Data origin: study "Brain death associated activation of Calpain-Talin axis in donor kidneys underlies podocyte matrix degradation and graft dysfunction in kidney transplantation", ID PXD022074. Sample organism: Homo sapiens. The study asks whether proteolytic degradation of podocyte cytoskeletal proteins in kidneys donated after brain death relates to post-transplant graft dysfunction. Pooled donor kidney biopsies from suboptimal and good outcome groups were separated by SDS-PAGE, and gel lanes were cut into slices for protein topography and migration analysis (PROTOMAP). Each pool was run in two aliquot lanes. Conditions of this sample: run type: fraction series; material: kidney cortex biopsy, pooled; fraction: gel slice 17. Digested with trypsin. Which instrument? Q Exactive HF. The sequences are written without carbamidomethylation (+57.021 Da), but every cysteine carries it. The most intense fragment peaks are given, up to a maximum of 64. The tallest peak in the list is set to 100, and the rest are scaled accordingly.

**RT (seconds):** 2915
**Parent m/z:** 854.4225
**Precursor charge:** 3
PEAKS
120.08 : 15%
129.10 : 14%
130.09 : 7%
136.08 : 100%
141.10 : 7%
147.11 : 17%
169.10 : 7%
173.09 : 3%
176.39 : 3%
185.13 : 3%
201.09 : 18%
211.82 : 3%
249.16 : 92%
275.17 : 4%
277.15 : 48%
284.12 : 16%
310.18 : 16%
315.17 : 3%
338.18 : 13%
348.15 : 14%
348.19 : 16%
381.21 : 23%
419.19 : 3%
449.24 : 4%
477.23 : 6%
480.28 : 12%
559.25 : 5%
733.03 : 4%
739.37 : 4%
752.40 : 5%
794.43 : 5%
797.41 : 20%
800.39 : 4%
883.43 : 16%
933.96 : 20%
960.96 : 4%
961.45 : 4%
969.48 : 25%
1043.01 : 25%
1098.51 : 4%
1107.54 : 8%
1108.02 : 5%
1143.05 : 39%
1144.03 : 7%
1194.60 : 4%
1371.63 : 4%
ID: YLAEFATGN[Deamidated]DRKEAAENSLVAYK, 98%
Modified residues: deamidation on N9
Theoretical neutral mass: 2560.2445 Da
Share of listed intensity explained: 85%
Backbone bonds with an ion: 13 of 22
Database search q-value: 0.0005
Taxon: Homo sapiens
Precursor neutral mass: 2560.246 Da
Order not fixed by the main ion series: Y1-L2, G8-N9, D10-K12, E13-E16, N17-L19
Peak identities: imm. F = 120.08 | y1-H2O+ = 129.10 | y1-NH3+ = 130.09 | imm. Y = 136.08 | y1+ = 147.11 | int. AT = 173.09 | int. LA = 185.13 | int. AE = 201.09 | a2+ = 249.16 | b2+ = 277.15 | y2+ = 310.18 | int. NSL = 315.17 | int. AEF = 348.15 | b3+ = 348.19 | y3+ = 381.21 | int. AEFA = 419.19 | a4+ = 449.24 | b4+ = 477.23 | y4+ = 480.28 | y7+ = 794.43 | y14++ = 797.41 | y16++ = 883.43 | y17++ = 933.96 | y18-NH3++ = 960.96 | y18++ = 969.48 | y19++ = 1043.01 | y20++ = 1107.54 | y21++ = 1143.05 | y11+ = 1194.60